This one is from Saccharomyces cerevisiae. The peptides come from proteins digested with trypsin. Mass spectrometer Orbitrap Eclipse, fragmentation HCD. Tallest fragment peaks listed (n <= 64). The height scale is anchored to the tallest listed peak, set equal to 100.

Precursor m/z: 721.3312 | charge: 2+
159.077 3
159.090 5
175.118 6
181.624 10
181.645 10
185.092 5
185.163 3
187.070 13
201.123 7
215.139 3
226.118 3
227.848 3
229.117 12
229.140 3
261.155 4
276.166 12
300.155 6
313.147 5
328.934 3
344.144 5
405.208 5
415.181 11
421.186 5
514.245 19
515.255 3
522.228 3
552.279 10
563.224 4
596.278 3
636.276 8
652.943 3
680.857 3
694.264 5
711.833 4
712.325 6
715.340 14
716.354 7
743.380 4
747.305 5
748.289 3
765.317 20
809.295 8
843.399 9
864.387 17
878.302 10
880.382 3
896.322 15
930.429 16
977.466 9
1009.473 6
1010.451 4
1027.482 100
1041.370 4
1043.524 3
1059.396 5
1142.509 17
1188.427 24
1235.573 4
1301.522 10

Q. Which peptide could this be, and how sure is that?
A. ADLDPSQYFETR
Posterior probability: 99%

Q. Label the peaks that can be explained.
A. y(8) 1027.482, y(8)^2+ 514.245, y(9) 1142.509, y(7) 930.429, y(5) 715.340, b(2) 187.070, internal DL 229.117, y(2) 276.166, b(4) 415.181, y(4) 552.279, y(6) 843.399, internal DL-28 201.123, parent-18^2+ 712.325, y(1) 175.118, b(3) 300.155, y(8)-18 1009.473, internal DLD 344.144, internal PSQ 313.147, internal PS 185.092, y(3) 405.208, y(8)-17 1010.451, a(2) 159.077